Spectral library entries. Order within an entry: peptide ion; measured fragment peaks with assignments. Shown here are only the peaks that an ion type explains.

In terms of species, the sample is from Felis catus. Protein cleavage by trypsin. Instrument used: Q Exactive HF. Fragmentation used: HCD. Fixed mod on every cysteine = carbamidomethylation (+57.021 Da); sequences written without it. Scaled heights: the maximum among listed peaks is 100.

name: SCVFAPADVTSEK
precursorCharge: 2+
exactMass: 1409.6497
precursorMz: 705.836
peak_mz: [120.081, 129.103, 130.087, 133.043, 147.113, 248.070, 284.124, 347.138, 363.190, 383.193, 464.234, 563.309, 846.421, 917.458]
relInt: [32, 41, 10, 12, 37, 100, 47, 35, 10, 10, 31, 12, 64, 15]
annotation: ["immonium F", "y(1)-H2O", "y(1)-NH3", "immonium C(cam)", "y(1)", "b(2)", "internal PAD", "b(3)", "y(3)", "internal PADV", "y(4)", "y(5)", "y(8)", "y(9)"]
How sure: 0.99

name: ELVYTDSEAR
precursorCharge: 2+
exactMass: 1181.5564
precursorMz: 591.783
peak_mz: [84.045, 86.097, 102.056, 136.076, 175.119, 215.139, 225.124, 243.134, 246.157, 462.231, 577.260, 678.307, 841.368]
relInt: [34, 86, 8, 100, 13, 56, 9, 37, 15, 20, 11, 24, 38]
annotation: ["immonium E-H2O", "immonium L/I", "a(1)", "immonium Y", "y(1)", "a(2)", "b(2)-H2O", "b(2)", "y(2)", "y(4)", "y(5)", "y(6)", "y(7)"]
How sure: 0.99

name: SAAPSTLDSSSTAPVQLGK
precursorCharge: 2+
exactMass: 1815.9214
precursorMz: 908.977
peak_mz: [129.102, 130.086, 131.082, 147.113, 157.097, 159.077, 167.082, 169.097, 169.133, 185.092, 186.124, 187.144, 197.128, 204.134, 215.139, 230.113, 256.130, 268.130, 286.141, 317.219, 325.188, 327.165, 399.224, 427.268, 428.253, 438.273, 445.278, 514.251, 641.400, 712.439, 785.412, 794.415, 813.487, 900.521, 987.552, 1074.583, 1189.610, 1302.697, 1403.743]
relInt: [14, 8, 17, 13, 17, 43, 17, 13, 10, 36, 8, 8, 14, 38, 10, 15, 12, 57, 25, 32, 46, 7, 8, 11, 18, 14, 24, 41, 100, 21, 13, 12, 11, 21, 18, 29, 43, 22, 11]
annotation: ["y(1)-H2O", "y(1)-NH3", "a(2)", "y(1)", "internal PS-CO", "b(2)", "internal PS-H2O", "internal AP", "internal PV-CO", "internal PS", "y(2)-H2O", "internal TL-CO", "internal PV", "y(2)", "internal TL", "b(3)", "internal APS", "internal PST-H2O", "internal PST", "y(3)", "internal PVQ", "b(4)", "internal PSTL", "y(4)-H2O", "y(4)-NH3", "internal PVQL", "y(4)", "internal PSTLD", "y(6)", "y(7)", "y(16)-H2O^2", "y(16)^2", "y(8)", "y(9)", "y(10)", "y(11)", "y(12)", "y(13)", "y(14)"]
How sure: 0.99

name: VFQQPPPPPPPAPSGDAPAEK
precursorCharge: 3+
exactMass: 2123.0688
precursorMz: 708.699
peak_mz: [101.071, 102.056, 120.081, 129.102, 130.068, 130.086, 147.113, 219.149, 258.145, 276.157, 444.246, 503.260, 515.279, 568.783, 600.315, 697.368, 871.413, 1039.502, 1136.555]
relInt: [25, 100, 58, 48, 26, 35, 69, 31, 25, 40, 55, 30, 29, 35, 37, 44, 41, 30, 35]
annotation: ["immonium Q", "immonium E", "immonium F", "y(1)-H2O", "y(2)-NH3^2", "y(1)-NH3", "y(1)", "a(2)", "y(5)^2", "y(2)", "y(4)", "b(4)", "y(5)", "y(12)^2", "b(5)", "b(6)", "y(9)", "y(11)", "y(12)"]
How sure: 0.99